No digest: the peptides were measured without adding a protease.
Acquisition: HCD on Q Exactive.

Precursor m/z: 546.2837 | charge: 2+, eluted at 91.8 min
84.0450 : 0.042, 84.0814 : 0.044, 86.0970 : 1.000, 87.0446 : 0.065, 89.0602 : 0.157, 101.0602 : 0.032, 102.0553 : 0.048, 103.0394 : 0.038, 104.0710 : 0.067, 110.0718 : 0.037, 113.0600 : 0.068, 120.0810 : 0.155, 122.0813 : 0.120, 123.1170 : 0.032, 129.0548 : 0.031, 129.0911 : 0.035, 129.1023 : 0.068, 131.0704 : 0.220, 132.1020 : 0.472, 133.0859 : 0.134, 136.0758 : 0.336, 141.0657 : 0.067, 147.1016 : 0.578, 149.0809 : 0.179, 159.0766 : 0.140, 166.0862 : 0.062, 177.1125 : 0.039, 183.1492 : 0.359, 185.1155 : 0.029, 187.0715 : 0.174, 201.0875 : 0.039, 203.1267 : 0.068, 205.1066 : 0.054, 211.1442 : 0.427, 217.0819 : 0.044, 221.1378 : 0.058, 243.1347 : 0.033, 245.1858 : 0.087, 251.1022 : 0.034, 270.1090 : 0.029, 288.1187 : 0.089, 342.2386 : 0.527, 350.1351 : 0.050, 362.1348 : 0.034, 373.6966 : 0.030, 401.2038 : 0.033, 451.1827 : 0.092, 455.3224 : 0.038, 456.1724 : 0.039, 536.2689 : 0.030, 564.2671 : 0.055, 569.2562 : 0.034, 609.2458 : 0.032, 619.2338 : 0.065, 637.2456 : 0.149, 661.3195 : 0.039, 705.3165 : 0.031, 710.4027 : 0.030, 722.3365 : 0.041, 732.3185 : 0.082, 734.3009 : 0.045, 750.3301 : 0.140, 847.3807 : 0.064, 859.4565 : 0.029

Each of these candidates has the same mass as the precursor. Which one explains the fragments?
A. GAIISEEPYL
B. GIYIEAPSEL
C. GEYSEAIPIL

Best fit: C
b and y ions that find a matching peak: 1 for A, 1 for B and 9 for C.

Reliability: secure, 99%
Ions assigned: 86.0970 [L/I immonium]; 342.2386 [y3]; 132.1020 [y1]; 211.1442 [internal-IP]; 183.1492 [internal-IP-CO]; 136.0758 [Y immonium]; 187.0715 [b2]; 637.2456 [b6]; 159.0766 [a2]; 750.3301 [b7]; 451.1827 [internal-YSEA]; 288.1187 [internal-SEA]; 245.1858 [y2]; 732.3185 [b7-H2O]; 619.2338 [b6-H2O]; 847.3807 [b8]; 350.1351 [b3]; 102.0553 [E immonium]; 217.0819 [internal-SE]; 84.0450 [E-H2O immonium]; 722.3365 [a7]; 201.0875 [internal-EA]; 455.3224 [y4]; 251.1022 [internal-YS]; 401.2038 [internal-SEAI]; 270.1090 [internal-SEA-H2O]